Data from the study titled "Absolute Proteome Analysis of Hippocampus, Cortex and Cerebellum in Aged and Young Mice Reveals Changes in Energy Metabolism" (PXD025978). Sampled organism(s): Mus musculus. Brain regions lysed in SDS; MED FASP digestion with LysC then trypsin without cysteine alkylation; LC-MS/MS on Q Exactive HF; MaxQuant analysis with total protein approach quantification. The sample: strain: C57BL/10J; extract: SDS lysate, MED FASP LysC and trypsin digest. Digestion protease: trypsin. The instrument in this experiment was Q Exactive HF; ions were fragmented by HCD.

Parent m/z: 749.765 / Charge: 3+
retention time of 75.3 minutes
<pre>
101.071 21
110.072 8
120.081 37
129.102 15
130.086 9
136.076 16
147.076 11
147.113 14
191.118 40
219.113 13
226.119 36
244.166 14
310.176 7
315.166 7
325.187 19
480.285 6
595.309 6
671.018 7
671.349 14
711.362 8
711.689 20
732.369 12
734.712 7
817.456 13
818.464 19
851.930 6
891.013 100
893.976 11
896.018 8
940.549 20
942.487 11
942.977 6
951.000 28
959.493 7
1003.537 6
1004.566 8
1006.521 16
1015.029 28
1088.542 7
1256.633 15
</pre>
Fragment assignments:
* 147.076 = y1+
* 315.166 = y3+
* 891.013 = y18++
* 940.549 = y19++
* 325.187 = internal PQV
* 101.071 = imm. Q
Possible peptides:
#1 AAPQVPVPRGPSAPAPRVAIPAQ (low, 60%)
#2 none of these (low, 40%)
Precursor neutral mass: 2246.273 Da